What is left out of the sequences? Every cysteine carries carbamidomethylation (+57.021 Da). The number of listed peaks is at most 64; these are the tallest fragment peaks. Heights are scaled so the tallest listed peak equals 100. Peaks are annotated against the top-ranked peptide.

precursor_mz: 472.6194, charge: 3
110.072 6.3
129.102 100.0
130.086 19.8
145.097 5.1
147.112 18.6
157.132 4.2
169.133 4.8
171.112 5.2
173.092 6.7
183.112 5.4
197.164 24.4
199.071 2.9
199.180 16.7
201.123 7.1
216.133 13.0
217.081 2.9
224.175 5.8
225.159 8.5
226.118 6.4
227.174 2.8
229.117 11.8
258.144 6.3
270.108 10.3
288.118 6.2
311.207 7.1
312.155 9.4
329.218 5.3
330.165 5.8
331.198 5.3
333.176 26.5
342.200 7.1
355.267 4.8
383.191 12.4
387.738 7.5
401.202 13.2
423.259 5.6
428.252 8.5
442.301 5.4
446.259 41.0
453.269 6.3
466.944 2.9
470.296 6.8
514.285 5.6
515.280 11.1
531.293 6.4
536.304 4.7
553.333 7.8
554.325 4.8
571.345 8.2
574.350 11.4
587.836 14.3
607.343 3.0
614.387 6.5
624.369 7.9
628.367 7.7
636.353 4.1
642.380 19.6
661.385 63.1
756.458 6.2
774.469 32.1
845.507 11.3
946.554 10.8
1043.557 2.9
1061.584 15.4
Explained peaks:
147.112	y1 +K
333.176	y3 +GE
446.259	y4 +I
574.350	y5 +K
661.385	y6 +S
331.198	y6(2+)
774.469	y7 +L
387.738	y7(2+)
845.507	y8 +A
423.259	y8(2+)
946.554	y9 +T
1061.584	y10 +D
531.293	y10(2+)
587.836	y11(2+) +L
355.267	b3 +KIL
470.296	b4 +D
571.345	b5 +T
642.380	b6 +A
129.102	y1-H2O
130.086	y1-NH3
258.144	y2-H2O
428.252	y4-H2O
756.458	y7-H2O
224.175	b2-H2O
225.159	b2-NH3
169.133	b3-H2O(2+)
453.269	b4-NH3
553.333	b5-H2O
624.369	b6-H2O
442.301	a4
614.387	a6
466.944	prec-NH3(3+)
145.097	int. TA-CO
171.112	int. IG
173.092	int. TA
183.112	int. LS-H2O
199.071	int. DT-H2O
199.180	int. IL-CO
201.123	int. LS
216.133	int. SK
217.081	int. DT
227.174	int. IL
229.117	int. LD
270.108	int. DTA-H2O
288.118	int. DTA
311.207	int. LSK-H2O
312.155	int. LDT-H2O
329.218	int. LSK
330.165	int. LDT
342.200	int. ILD
401.202	int. LDTA
Top candidate: KILDTALSKIGEK
Probability correct: 99%
Formula: C63H114N16O20
Matched intensity: 87%
From protein: Porphobilinogen deaminase (HMBS, P08397)
Position in protein: 62-74
Neutral mass: 1414.836 Da

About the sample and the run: Biological source: Homo sapiens. The method of fragmentation was HCD.